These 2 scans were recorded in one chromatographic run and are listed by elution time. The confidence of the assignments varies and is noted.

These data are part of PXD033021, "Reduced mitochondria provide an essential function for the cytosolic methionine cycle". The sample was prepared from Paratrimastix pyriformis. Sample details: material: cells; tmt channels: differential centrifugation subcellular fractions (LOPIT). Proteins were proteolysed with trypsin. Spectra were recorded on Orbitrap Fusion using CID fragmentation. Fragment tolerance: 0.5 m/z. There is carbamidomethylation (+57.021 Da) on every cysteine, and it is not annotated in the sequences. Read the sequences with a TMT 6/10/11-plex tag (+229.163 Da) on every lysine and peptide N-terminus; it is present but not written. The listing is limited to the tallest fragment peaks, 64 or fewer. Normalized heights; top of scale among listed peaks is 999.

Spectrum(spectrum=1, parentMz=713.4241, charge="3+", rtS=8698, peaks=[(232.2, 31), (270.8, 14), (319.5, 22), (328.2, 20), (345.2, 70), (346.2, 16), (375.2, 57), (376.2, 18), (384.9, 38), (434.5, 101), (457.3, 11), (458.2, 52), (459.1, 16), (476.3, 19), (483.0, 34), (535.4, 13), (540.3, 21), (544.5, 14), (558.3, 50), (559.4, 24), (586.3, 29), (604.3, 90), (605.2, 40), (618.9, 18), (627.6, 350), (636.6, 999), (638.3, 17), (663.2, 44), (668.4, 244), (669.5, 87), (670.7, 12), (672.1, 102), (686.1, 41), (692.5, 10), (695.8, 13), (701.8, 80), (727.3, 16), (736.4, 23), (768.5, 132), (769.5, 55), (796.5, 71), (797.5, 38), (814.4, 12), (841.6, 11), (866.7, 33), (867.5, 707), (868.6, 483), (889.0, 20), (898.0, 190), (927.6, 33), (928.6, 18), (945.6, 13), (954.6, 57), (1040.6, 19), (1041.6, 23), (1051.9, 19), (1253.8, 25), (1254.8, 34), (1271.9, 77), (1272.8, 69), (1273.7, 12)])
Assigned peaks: [(232.2, "y2"), (345.2, "y3"), (434.5, "b6++"), (457.3, "b2"), (458.2, "y4"), (459.1, "y4 isotope"), (540.3, "b3-H2O"), (558.3, "b3"), (559.4, "b3 isotope"), (627.6, "y11-H2O++"), (636.6, "y11++"), (668.4, "y6"), (669.5, "y6 isotope"), (672.1, "b10++"), (686.1, "y12++"), (768.5, "b5"), (769.5, "b5 isotope"), (796.5, "y7"), (797.5, "y7 isotope"), (867.5, "b6"), (868.6, "b6 isotope")]
Peptide: NITPLVPSW(+3.99)TQPIIIGR
Estimated confidence: 0.90
Mods: oxidation to kynurenine on W9
Mass error: +2.0 ppm
Explained intensity: 74%
Taxon: Paratrimastix pyriformis
Residues the ladder does not order: N1-I2, P4-L5, P7-T10, P12-I13, G16-R17

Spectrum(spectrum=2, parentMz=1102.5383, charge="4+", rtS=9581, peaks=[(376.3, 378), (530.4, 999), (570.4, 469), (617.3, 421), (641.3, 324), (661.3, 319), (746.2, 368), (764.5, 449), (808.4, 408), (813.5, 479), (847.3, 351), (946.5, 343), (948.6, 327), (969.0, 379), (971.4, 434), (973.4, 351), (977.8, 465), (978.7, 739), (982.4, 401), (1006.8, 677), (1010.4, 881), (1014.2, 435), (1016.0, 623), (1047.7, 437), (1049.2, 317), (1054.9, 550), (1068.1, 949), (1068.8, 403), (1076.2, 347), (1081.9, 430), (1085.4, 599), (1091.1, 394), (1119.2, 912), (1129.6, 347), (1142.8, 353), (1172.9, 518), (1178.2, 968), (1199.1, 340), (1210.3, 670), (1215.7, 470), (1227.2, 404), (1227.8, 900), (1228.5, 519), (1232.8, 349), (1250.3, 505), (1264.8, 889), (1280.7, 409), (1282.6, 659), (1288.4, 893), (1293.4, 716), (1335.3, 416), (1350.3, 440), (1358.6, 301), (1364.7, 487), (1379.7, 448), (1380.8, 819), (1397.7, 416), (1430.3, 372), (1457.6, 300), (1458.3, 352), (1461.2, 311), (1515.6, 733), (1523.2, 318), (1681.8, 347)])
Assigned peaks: [(376.3, "y1"), (530.4, "y3"), (570.4, "b3"), (617.3, "y4"), (641.3, "b4"), (764.5, "y5"), (813.5, "b6"), (1047.7, "y8"), (1068.1, "y18++"), (1199.1, "y20++ or y31+++"), (1227.2, "y21++"), (1250.3, "b21++"), (1264.8, "b9"), (1523.2, "y27++")]
Peptide: QLVAN(+0.98)GCMCVGEGSNM(+15.99)GCTPEAIEVLQHAGLLFSPGK
Estimated confidence: 0.60
Also possible: QLVAN(+0.98)GCM(+15.99)CVGEGSNMGCTPEAIEVLQHAGLLFSPGK, probability 0.20; something else, probability 0.20
The fragments leave the site open.